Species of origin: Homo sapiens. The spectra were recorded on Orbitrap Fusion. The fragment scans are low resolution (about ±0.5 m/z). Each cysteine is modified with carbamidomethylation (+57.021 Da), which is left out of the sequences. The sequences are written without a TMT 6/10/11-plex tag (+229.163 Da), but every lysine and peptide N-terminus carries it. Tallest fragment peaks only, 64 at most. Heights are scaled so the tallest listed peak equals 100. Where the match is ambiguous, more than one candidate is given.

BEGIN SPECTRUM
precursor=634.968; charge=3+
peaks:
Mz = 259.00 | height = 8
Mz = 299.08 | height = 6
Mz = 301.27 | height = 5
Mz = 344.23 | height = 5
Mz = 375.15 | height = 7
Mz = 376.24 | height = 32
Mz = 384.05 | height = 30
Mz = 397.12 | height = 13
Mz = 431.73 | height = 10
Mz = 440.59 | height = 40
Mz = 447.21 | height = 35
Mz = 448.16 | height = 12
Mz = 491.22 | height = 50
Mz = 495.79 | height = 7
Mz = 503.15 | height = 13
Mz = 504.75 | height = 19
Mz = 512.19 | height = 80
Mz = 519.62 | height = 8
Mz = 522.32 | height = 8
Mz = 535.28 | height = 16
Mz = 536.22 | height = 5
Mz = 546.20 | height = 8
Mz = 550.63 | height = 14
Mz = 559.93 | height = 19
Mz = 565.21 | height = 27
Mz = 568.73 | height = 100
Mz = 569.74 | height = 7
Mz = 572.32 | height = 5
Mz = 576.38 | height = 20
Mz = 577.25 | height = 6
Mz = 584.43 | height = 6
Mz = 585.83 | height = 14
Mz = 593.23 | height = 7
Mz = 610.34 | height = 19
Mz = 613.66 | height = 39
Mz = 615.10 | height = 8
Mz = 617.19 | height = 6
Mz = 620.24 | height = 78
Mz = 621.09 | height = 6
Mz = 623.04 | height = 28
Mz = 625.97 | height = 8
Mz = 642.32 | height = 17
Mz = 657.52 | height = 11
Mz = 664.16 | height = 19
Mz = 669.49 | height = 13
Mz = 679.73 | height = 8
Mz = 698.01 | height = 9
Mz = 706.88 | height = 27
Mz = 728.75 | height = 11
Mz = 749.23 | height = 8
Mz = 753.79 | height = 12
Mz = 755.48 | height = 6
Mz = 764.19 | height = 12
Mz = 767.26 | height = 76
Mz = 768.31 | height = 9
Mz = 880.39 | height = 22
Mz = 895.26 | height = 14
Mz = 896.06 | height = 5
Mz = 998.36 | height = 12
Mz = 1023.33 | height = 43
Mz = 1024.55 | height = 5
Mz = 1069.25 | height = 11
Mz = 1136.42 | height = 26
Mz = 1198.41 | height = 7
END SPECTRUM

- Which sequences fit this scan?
  S(+79.97)PASDQQLM(+15.99)EDK (90%) / SPAS(+79.97)DQQLM(+15.99)EDK (5%)

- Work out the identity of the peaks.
  376.24 = y1, 491.22 = y2, 620.24 = y3, 880.39 = y5, 440.59 = y5++, 504.75 = y6++, 753.79 = y11++, 397.12 = b1, 565.21 = b3, 895.26 = b6, 1023.33 = b7, 512.19 = b7++, 642.32 = b9++, 706.88 = b10++, 764.19 = b11++, 495.79 = y6-H2O++, 617.19 = y8-H2O++, 503.15 = b7-H2O++, 519.62 = b8-H3PO4++, 593.23 = b9-H3PO4++, 384.05 = y4++ or b5++, 559.93 = y7-H2O++ or b8-H2O++, 568.73 = y7++ or b8++, 749.23 = b5-H2O or y4-H2O, 767.26 = y4 or b5, 1136.42 = b8 or y7, 621.09 = y3 M+1

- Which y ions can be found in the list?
  y1, y2, y3, y5, y6 and y11.

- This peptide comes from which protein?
  All-trans-retinol dehydrogenase [NAD(+)] ADH4 (ADH4, P08319), residues 121 to 132.